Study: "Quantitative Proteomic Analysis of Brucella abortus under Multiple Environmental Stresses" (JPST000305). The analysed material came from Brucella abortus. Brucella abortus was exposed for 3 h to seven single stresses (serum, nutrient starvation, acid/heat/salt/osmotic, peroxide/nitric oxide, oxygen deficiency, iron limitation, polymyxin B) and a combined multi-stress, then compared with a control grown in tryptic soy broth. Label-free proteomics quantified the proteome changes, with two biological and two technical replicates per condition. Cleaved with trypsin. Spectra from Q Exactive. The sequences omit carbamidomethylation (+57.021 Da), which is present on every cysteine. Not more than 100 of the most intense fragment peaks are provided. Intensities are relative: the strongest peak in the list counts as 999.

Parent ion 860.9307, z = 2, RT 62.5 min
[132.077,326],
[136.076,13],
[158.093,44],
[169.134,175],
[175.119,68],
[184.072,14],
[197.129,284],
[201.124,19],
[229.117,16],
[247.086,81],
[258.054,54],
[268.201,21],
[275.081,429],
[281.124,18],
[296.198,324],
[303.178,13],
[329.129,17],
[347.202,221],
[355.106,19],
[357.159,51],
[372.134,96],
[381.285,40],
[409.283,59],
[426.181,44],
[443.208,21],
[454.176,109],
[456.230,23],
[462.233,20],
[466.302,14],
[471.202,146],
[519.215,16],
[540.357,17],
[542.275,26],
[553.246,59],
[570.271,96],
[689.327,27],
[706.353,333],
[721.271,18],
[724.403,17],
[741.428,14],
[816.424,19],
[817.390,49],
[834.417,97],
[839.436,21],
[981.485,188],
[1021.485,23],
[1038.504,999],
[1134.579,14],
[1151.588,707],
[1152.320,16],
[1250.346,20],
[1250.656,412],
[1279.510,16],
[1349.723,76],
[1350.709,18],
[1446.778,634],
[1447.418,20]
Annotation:
- y1 +R, 175.119
- y3 +TA, 347.202
- y4 +D, 462.233
- y6 +PF, 706.353
- y7 +Q, 834.417
- y8 +F, 981.485
- y9 +G, 1038.504
- y10 +I, 1151.588
- y11 +V, 1250.656
- y12 +V, 1349.723
- y13 +P, 1446.778
- b2 +NC, 275.081
- b3 +P, 372.134
- b4 +V, 471.202
- b5 +V, 570.271
- y1-17, 158.093
- y6-17, 689.327
- y7-17, 817.390
- y9-17, 1021.485
- b2-17, 258.054
- b3-17, 355.106
- b4-17, 454.176
- b5-17, 553.246
- a2, 247.086
- a4, 443.208
- a5, 542.275
- internal-PV-28, 169.134
- internal-PV, 197.129
- internal-PVV, 296.198
- internal-CPV, 357.159
- internal-PVVI, 409.283
- internal-CPVV, 456.230
- internal-PVVIG, 466.302
Putative IDs:
1. NCPVVIGFQPFDTAR	very high
Chemical formula: C77H117N21O22S; Monoisotopic mass: 1719.8403 Da; Error: +3.8 ppm; Bonds covered: 11 of 14; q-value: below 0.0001; Protein's organism: Brucella abortus